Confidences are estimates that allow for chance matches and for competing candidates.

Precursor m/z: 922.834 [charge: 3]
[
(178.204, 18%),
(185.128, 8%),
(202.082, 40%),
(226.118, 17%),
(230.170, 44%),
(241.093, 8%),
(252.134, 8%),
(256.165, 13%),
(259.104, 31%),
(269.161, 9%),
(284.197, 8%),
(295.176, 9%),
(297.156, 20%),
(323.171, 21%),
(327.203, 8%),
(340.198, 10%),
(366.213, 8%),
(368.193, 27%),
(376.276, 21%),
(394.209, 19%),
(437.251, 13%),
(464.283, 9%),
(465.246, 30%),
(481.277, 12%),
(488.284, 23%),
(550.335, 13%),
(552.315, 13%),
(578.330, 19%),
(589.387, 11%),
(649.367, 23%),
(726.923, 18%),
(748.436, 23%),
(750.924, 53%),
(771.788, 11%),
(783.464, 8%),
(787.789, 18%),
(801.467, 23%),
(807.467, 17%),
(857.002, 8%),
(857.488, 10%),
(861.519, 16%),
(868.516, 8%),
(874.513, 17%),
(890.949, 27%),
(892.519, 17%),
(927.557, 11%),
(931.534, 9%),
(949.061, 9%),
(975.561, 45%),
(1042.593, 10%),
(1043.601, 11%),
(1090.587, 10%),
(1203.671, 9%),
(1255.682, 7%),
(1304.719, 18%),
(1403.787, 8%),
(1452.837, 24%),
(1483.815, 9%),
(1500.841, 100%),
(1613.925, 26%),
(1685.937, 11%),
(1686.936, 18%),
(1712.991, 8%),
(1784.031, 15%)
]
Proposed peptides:
1. NSGMPP(ox)GAAAIAVLPVTLDTPMNRK(tmt) 55%
2. NSGM(ox)PPGAAAIAVLPVTLDTPMNRK(tmt) 40%
The doubt is over which residue is modified.
Source protein: Dihydropteridine reductase (Qdpr, Q8BVI4); Position in protein: 165-189; Protein's organism: Mus musculus
Peak labels, taking the likeliest candidate: 376.276 y1 | 874.513 y5 | 975.561 y6 | 488.284 y6++ | 1090.587 y7 | 1203.671 y8 | 1304.719 y9 | 1403.787 y10 | 1500.841 y11 | 750.924 y11++ | 1613.925 y12 | 807.467 y12++ | 1712.991 y13 | 857.002 y13++ | 1784.031 y14 | 892.519 y14++ | 949.061 y15++ | 202.082 b2 | 259.104 b3 | 857.488 y5-NH3 | 1483.815 y11-NH3 | 241.093 b3-H2O | 185.128 int. AI | 256.165 int. AAI | 284.197 int. IAV | 327.203 int. AAAI | 230.170 cleaved tag

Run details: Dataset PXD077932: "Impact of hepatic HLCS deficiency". Species of origin: Mus musculus. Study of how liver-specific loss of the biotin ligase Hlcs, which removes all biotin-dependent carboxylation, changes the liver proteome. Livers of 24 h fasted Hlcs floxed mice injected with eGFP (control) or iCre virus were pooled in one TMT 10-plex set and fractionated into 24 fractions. Proteins were cut into peptides with trypsin. Instrument used: Orbitrap Fusion Lumos. Fragmentation used: HCD.